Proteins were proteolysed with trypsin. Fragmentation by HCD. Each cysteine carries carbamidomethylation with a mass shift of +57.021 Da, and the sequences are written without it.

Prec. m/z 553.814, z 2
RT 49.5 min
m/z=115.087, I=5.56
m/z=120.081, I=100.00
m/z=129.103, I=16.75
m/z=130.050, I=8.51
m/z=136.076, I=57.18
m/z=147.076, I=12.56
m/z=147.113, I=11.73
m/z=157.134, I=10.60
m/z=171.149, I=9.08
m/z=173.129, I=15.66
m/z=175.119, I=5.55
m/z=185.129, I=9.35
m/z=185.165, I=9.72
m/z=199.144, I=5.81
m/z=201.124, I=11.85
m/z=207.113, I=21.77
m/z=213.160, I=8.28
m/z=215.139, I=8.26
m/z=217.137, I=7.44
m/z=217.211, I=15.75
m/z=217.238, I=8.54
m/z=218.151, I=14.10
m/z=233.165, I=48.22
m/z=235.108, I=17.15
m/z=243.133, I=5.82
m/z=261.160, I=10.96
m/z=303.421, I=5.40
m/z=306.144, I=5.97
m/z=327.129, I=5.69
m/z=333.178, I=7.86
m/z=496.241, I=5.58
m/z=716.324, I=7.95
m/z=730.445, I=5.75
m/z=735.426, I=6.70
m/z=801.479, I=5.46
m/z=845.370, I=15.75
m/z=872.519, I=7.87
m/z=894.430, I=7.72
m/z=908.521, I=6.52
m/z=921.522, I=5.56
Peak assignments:
y1-H2O 129.103
immonium Y 136.076
y1 147.113
y2-NH3 201.124
a2 207.113
y2 218.151
b2 235.108
b3 306.144
y8 730.445
y9 801.479
y10 872.519
Rank 1: AYAAAAVLASAK (probable, 90%)
PTMs: none
Matched intensity: 32%
Cleavages seen: 5 of 11
Measured neutral mass: 1105.613 Da
Order taken from the database: A1-Y2, A5-S10